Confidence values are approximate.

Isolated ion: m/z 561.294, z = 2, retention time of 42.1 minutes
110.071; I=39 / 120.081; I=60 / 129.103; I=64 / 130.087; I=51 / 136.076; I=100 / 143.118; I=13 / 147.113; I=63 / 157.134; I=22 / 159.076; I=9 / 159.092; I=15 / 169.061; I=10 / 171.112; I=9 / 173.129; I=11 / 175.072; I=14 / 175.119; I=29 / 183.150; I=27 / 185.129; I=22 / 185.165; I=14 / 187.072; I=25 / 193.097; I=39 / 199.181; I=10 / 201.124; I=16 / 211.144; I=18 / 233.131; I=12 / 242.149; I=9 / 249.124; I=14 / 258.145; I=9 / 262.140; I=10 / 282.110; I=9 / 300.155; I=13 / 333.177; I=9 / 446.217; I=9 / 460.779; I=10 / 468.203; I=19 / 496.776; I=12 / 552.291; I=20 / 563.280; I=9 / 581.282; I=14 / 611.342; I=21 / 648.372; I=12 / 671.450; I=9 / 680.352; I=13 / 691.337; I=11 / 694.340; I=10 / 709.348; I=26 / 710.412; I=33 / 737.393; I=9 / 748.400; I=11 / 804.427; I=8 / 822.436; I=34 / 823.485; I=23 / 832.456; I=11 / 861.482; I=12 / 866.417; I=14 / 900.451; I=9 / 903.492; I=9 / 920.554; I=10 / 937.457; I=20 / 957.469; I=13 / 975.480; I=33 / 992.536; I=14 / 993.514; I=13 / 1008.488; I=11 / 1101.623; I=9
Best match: EGLLQLPSDK and a sodium ion in place of a proton (+21.982 Da), position not fixed by the fragments
Assignment confidence: 0.90
Neutral mass: 1120.573 Da
Annotated peaks:
110.071; I=39 [?] / 120.081; I=60 [?] / 129.103; I=64 [y(1)-H2O+] / 130.087; I=51 [y(1)-NH3+] / 136.076; I=100 [?] / 143.118; I=13 [?] / 147.113; I=63 [y(1)+] / 157.134; I=22 [?] / 159.076; I=9 [a(2)+] / 159.092; I=15 [?] / 169.061; I=10 [b(2)-H2O+] / 171.112; I=9 [?] / 173.129; I=11 [?] / 175.072; I=14 [?] / 175.119; I=29 [?] / 183.150; I=27 [?] / 185.129; I=22 [?] / 185.165; I=14 [?] / 187.072; I=25 [b(2)+] / 193.097; I=39 [?] / 199.181; I=10 [?] / 201.124; I=16 [?] / 211.144; I=18 [?] / 233.131; I=12 [?] / 242.149; I=9 [?] / 249.124; I=14 [?] / 258.145; I=9 [?] / 262.140; I=10 [?] / 282.110; I=9 [?] / 300.155; I=13 [b(3)+] / 333.177; I=9 [?] / 446.217; I=9 [?] / 460.779; I=10 [?] / 468.203; I=19 [y(4)+] / 496.776; I=12 [y(9)++] / 552.291; I=20 [precursor-H2O++] / 563.280; I=9 [y(5)-H2O+] / 581.282; I=14 [y(5)+] / 611.342; I=21 [?] / 648.372; I=12 [?] / 671.450; I=9 [?] / 680.352; I=13 [?] / 691.337; I=11 [y(6)-H2O+] / 694.340; I=10 [?] / 709.348; I=26 [y(6)+] / 710.412; I=33 [?] / 737.393; I=9 [?] / 748.400; I=11 [?] / 804.427; I=8 [y(7)-H2O+] / 822.436; I=34 [y(7)+] / 823.485; I=23 [?] / 832.456; I=11 [?] / 861.482; I=12 [?] / 866.417; I=14 [?] / 900.451; I=9 [?] / 903.492; I=9 [?] / 920.554; I=10 [?] / 937.457; I=20 [?] / 957.469; I=13 [b(9)-H2O+] / 975.480; I=33 [b(9)+] / 992.536; I=14 [y(9)+] / 993.514; I=13 [?] / 1008.488; I=11 [?] / 1101.623; I=9 [?]

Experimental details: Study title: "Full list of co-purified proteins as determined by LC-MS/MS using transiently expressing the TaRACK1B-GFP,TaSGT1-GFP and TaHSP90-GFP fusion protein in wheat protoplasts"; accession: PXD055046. Taxon: Triticum aestivum. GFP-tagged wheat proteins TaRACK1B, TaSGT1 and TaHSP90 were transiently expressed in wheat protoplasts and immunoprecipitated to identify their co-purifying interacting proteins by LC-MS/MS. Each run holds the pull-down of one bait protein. Experimental condition: material: protoplasts; genotype: transient expression of TaSGT1-GFP; treatment: bait TaSGT1-GFP; time: 16 h after transfection; extract: immunoprecipitation eluate. The digest was prepared with trypsin. Fragmentation | HCD.